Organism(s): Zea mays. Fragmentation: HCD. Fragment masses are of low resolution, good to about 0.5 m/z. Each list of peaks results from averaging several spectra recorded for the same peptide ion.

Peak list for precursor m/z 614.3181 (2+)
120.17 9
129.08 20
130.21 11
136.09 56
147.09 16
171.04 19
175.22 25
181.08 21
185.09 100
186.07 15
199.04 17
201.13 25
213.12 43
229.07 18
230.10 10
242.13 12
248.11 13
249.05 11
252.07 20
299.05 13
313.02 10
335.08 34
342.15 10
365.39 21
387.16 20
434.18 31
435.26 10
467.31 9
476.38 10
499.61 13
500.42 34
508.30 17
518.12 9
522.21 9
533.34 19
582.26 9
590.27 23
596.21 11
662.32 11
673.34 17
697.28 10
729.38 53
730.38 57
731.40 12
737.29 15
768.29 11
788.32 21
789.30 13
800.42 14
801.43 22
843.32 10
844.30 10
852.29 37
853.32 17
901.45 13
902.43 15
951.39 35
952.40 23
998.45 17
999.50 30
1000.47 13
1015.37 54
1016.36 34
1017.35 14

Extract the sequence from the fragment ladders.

The neutral mass of the precursor (m/z 614.3181, 2+) is 1226.622 Da.

y series, C-terminal residue first, counted from water plus a proton (19.018):
y1 147.09: +128.07 = K/Q
y2 248.11: +101.02 = T
y3 335.08: +86.97 = S
y4 434.18: +99.10 = V
y5 533.34: +99.16 = V
y6 590.27: +56.93 = G
y7 737.29: +147.02 = a mass that would fit F, or M(+15.99)
y8 852.29: +115.00 = D
y9 1015.37: +163.08 = Y
MH+ minus the last y ion: 212.26 = possibly D + P, or L/I + V (order not shown)

These steps get as far as [212.26 Da]YD[147.02 Da]GVVST(K/Q), leaving the gaps open.

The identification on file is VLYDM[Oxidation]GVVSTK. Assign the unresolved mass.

The gap of 212.26 is VL, calculated 212.152.
The gap of 147.02 is M[Oxidation], calculated 147.035.
The peptide's calculated mass is 1226.622 Da.

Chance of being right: 99%
Fragment assignments: 185.09: a2 | 136.09: immonium Y | 1015.37: y9 | 213.12: b2 | 852.29: y8 | 335.08: y3 | 1016.36: y9 iso1 | 434.18: y4 | 590.27: y6 | 129.08: y1-H2O | 533.34: y5 | 853.32: y8 iso1 | 508.30: y9^2+ | 147.09: y1 | 737.29: y7 | 248.11: y2 | 435.26: y4 iso1